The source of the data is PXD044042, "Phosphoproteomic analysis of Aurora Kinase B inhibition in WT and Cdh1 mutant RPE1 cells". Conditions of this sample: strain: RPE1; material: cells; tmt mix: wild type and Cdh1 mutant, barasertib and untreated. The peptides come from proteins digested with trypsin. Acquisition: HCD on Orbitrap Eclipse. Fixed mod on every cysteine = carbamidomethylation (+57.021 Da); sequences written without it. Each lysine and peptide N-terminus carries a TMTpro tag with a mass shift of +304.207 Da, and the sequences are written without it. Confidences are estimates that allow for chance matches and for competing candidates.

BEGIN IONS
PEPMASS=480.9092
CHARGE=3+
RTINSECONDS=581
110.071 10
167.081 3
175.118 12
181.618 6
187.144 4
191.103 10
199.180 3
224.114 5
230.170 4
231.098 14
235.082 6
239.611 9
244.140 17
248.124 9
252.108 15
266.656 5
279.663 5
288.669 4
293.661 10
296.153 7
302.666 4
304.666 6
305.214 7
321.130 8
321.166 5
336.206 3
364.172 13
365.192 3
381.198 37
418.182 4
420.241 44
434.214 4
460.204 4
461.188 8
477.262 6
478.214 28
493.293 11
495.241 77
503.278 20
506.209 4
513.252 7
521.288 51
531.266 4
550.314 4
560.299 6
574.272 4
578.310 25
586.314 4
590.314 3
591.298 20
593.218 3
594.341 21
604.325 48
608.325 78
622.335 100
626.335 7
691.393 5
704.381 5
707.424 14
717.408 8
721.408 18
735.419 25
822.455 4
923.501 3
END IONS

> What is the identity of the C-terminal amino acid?
It is arginine (R).

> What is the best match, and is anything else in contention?
1) DTTIINHS[Phospho]R (prob. 0.99)

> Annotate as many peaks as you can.
y1: 175.118
y4: 593.218
b1: 420.241
b2: 521.288
b3: 622.335
b4: 735.419
y2-98: 244.140
y3-98: 381.198
y3-98^2: 191.103
y4-98: 495.241
y4-98^2: 248.124
y5-98: 608.325
y5-98^2: 304.666
y6-98: 721.408
y7-98: 822.455
y8-98: 923.501
b2-18: 503.278
b3-18: 604.325
b4-18: 717.408
a2: 493.293
a3: 594.341
a4: 707.424
internal NH-28: 224.114
internal NH: 252.108
internal INH: 365.192
imm(H): 110.071
whole tag: 305.214

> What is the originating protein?
Angiomotin-like protein 1 (AMOTL1, Q8IY63), residues 713 to 721.